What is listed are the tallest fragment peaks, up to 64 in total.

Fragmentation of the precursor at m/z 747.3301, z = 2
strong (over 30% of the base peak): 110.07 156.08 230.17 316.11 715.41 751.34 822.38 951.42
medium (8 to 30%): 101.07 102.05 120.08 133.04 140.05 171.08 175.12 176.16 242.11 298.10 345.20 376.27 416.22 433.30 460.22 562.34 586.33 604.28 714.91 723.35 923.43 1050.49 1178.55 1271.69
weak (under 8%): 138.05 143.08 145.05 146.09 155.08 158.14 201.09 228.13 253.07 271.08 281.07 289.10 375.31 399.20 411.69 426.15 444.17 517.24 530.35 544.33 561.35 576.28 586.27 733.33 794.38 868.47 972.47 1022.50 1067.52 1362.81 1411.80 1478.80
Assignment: (+229.16)-DDGSFAEVQC(+57.02)H
Match probability: 0.99
Modified residues: a TMT 6/10/11-plex tag on the N-terminus and carbamidomethylation on C10
Chemical formula: C59[13C]4H93N16[15N]O23S
Calculated mass: 1492.6455 Da
Error: +0.1 ppm
Backbone bonds with an ion: 10 of 10
Observed mass: 1492.646 Da
Specificity: one end was not made by the enzyme
Explained peaks: 156.08 y1; 951.42 b7; 110.07 H immonium; 230.17 tag ion; 822.38 b6; 751.34 b5; 316.11 y2; 1050.49 b8; 298.10 y2-H2O; 460.22 b2; 604.28 b4; 102.05 E immonium; 1178.55 b9; 923.43 a7; 101.07 Q immonium; 133.04 C(cam) immonium; 723.35 a5; 120.08 F immonium; 345.20 b1; 426.15 y3-H2O; 228.13 internal-VQ; 201.09 internal-AE; 794.38 a6; 1022.50 a8; 289.10 internal-QC(+57.02); 517.24 b3; 586.27 b4-H2O; 444.17 y3; 576.28 a4; 733.33 b5-H2O

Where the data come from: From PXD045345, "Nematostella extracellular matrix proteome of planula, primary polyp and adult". The sample under study is from Nematostella vectensis. Enzyme used for proteolysis: trypsin. Acquired on Q Exactive.